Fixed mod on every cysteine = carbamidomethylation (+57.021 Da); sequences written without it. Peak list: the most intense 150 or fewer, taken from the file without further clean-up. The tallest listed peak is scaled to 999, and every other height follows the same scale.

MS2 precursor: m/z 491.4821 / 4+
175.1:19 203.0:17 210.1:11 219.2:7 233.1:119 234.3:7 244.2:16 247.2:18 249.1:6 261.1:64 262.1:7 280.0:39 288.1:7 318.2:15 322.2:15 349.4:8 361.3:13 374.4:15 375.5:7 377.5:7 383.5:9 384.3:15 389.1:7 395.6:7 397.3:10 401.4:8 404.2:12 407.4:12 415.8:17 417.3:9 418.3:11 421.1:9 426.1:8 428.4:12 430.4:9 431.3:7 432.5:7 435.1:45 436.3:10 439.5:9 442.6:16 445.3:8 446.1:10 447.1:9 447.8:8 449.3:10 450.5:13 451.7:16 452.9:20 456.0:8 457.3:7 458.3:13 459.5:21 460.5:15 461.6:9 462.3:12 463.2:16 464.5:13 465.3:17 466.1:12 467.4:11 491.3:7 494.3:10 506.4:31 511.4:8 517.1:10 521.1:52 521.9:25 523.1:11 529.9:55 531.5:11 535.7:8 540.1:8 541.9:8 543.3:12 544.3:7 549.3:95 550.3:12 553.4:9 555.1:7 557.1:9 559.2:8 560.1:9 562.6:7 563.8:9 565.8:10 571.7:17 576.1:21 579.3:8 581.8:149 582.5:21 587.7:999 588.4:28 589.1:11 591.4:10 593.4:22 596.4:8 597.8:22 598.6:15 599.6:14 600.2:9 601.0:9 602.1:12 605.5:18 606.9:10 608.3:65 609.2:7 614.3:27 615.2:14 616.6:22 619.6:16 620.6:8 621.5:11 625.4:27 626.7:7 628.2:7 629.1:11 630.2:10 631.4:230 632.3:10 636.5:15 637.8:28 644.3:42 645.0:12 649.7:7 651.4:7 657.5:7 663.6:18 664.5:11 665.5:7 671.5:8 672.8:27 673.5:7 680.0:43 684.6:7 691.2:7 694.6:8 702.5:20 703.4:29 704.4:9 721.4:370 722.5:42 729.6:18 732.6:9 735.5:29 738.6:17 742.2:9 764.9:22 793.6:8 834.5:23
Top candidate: unidentified

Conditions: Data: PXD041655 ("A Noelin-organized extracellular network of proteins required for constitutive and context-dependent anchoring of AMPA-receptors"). Species listed for the study: Mus musculus and Rattus norvegicus. Sample details: method: Orbitrap Elite, nanoLC-MS/MS, CID top-10, positive; genotype: wild type; treatment: affinity purification with anti-GluA1-4 antibody mix. Protease for the digest: trypsin. Note that fragmentation was by CID. Fragment masses are of low resolution, good to about 0.5 m/z.